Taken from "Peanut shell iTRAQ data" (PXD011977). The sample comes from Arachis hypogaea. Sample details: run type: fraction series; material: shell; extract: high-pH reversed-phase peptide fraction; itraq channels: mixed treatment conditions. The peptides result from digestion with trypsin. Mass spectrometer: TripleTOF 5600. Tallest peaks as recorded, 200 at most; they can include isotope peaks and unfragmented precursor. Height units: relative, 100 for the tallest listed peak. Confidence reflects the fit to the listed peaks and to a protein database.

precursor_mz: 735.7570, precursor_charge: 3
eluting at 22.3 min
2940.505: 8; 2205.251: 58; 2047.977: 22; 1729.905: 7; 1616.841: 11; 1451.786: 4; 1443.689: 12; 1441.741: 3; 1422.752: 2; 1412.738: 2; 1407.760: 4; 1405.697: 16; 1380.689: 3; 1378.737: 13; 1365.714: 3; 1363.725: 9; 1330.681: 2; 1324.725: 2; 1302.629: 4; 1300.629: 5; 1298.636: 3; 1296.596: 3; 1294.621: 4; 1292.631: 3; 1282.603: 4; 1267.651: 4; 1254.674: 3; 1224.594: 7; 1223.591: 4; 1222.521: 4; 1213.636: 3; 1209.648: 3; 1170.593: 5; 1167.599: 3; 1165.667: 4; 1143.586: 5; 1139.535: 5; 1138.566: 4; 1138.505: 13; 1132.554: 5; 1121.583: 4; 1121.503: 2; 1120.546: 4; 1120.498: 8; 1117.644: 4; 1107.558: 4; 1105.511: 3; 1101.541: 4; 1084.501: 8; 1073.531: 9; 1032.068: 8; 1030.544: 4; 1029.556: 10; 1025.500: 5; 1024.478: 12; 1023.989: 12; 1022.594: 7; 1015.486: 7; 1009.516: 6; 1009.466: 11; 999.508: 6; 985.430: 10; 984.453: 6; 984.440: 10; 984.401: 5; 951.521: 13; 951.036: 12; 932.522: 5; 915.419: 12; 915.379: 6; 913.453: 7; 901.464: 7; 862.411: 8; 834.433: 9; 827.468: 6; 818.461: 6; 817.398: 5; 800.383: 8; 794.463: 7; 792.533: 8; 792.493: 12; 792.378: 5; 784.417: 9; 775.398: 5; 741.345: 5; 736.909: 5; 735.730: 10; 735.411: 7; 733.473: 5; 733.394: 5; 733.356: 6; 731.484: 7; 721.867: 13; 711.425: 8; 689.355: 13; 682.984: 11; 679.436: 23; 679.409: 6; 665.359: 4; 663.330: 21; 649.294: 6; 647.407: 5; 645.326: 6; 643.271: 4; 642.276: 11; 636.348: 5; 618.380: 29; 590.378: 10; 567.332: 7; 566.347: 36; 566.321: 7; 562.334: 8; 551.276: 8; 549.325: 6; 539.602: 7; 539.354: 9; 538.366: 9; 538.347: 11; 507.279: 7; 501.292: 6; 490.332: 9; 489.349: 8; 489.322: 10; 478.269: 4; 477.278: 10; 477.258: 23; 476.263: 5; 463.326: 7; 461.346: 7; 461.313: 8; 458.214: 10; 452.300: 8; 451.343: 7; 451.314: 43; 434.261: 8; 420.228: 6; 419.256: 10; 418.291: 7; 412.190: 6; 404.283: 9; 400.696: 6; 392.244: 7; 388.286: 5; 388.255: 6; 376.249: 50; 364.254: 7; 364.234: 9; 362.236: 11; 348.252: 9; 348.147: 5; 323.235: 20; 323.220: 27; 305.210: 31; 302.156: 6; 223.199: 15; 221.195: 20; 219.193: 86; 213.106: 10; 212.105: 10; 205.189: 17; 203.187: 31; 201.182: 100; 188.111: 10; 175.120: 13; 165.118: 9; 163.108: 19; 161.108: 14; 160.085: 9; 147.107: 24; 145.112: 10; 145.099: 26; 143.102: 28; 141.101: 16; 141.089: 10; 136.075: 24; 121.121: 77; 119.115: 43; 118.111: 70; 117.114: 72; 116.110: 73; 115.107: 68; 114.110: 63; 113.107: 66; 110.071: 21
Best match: (itraq8)-ALEIK(itraq8)EEMDSK(itraq8)
ID confidence: probable, 90%
Modified residues: an iTRAQ 8-plex tag on the N-terminus, an iTRAQ 8-plex tag on K5 and an iTRAQ 8-plex tag on K11
Chemical formula: C75[13C]21H165N22[15N]3O30S
Precursor error: +0.1 ppm
Matched intensity: 34%
Bond coverage: 6 of 10
Measured neutral mass: 2204.249 Da
Order not shown by the fragments: L2-E3, I4-E6, M8-D9
Matched peaks: 451.314 = y1; 538.347 = y2; 784.417 = y4; 913.453 = y5; 794.463 = y8++; 376.249 = b1; 618.380 = b3; 711.425 = b7++; 636.348 = y3-NH3; 1024.478 = y6-H2O; 348.252 = a1; 461.346 = a2; 590.378 = a3; 2205.251 = prec; 305.210 = intact tag; 113.107 = reporter; 114.110 = reporter; 115.107 = reporter; 116.110 = reporter; 117.114 = reporter; 118.111 = reporter; 119.115 = reporter; 121.121 = reporter